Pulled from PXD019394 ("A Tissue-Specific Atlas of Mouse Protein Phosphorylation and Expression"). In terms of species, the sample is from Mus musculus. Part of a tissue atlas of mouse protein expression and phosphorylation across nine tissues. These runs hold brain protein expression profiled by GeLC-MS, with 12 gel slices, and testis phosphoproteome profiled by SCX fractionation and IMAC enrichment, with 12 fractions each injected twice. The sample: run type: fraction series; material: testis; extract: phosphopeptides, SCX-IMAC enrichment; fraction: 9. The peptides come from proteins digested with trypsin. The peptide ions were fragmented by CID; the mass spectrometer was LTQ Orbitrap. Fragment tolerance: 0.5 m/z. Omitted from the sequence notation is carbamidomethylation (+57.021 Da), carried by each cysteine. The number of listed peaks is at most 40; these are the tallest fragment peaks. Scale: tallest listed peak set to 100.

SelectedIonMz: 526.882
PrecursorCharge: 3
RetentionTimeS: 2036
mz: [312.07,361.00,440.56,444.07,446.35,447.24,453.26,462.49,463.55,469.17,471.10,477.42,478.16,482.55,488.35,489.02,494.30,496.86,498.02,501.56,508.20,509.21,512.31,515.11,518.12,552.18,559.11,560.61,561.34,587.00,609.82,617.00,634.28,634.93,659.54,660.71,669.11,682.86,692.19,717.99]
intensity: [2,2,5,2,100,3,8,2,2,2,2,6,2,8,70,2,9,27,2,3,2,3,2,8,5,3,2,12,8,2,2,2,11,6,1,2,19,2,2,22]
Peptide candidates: {"GSS(+79.97)FQSGRDDTWR": 0.95}
Theoretical neutral mass: 1577.6260 Da
Backbone bonds with an ion: 3 of 12
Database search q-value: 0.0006
Source protein: Exocyst complex component 2 (Exoc2, Q9D4H1)
Ions assigned: 496.86 [y8++] | 634.28 [y10++] | 717.99 [y11++] | 312.07 [b3] | 669.11 [y11-H3PO4++] | 446.35 [y11-H3PO4+++] | 560.61 [y9++ or b11-H3PO4++] | 494.30 [p-H3PO4+++]